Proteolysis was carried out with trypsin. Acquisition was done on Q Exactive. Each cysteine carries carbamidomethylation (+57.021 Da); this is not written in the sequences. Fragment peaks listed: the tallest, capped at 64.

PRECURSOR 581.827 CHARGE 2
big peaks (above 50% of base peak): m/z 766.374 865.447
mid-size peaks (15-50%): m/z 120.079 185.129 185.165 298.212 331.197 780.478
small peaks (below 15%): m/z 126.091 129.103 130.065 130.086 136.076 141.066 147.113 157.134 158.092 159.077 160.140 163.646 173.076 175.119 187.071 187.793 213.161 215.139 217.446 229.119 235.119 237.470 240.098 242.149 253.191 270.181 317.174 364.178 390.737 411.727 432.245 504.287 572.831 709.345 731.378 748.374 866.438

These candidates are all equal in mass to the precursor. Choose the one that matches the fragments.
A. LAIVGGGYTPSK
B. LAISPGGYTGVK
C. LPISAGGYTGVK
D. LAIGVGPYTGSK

A, sequence LAIVGGGYTPSK. The number of matched b and y ions is 8 for A, 4 for B, 1 for C and 5 for D.

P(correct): 0.99
Fragment ions:
147.11	y1
331.20	y3
432.25	y4
709.35	y7
766.37	y8
865.45	y9
185.13	b2
298.21	b3
129.10	y1-H2O
130.09	y1-NH3
157.13	a2
185.17	int IV-CO
213.16	int IV
270.18	int IVG
136.08	immonium Y